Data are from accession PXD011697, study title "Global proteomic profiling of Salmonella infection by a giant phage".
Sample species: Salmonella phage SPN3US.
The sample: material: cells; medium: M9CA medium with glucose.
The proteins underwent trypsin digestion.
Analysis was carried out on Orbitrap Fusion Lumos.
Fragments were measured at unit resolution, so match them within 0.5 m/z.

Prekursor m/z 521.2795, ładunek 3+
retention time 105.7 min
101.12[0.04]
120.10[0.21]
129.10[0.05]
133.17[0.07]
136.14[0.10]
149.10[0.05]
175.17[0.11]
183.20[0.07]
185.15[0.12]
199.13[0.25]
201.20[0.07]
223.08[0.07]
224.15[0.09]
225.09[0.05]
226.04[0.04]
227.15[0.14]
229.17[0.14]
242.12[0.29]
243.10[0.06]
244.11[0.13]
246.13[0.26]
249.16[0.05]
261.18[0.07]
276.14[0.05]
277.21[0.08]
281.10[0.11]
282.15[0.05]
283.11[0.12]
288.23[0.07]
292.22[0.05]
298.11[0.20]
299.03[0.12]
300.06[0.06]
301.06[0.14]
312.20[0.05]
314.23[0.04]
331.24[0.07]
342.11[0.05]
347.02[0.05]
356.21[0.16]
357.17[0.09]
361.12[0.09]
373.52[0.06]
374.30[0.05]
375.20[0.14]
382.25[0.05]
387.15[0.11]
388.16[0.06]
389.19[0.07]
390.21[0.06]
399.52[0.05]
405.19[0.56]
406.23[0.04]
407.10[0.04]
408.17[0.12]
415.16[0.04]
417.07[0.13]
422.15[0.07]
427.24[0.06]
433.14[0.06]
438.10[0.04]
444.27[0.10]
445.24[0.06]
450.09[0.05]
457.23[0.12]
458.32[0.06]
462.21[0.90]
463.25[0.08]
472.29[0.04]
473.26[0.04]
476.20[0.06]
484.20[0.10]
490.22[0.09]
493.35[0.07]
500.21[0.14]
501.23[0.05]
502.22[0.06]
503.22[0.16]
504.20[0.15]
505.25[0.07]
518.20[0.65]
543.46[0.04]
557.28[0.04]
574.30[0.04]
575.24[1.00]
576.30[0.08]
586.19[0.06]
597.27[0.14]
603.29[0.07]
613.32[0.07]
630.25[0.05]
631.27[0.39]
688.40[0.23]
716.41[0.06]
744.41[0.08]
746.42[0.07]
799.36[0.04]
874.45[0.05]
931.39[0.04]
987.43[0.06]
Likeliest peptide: (ac)-AQYLIDQLLSEAR (medium, 75%)
Precursor neutral mass: 1560.817 Da
Assigned peaks:
mz,ion
136.14,imm Y
175.17,y1
224.15,b2-18
229.17,y2-17
242.12,b2
246.13,y2
375.20,y3
387.15,b3-18
405.19,b3
406.23,b3+i
444.27,y4-18
457.23,y8-18^2
462.21,y4
463.25,y4+i
490.22,a4
500.21,b4-18
518.20,b4
557.28,y5-18
575.24,y5
576.30,y5+i
613.32,b5-18
631.27,b5
688.40,y6
746.42,b6
874.45,b7
931.39,y8
987.43,b8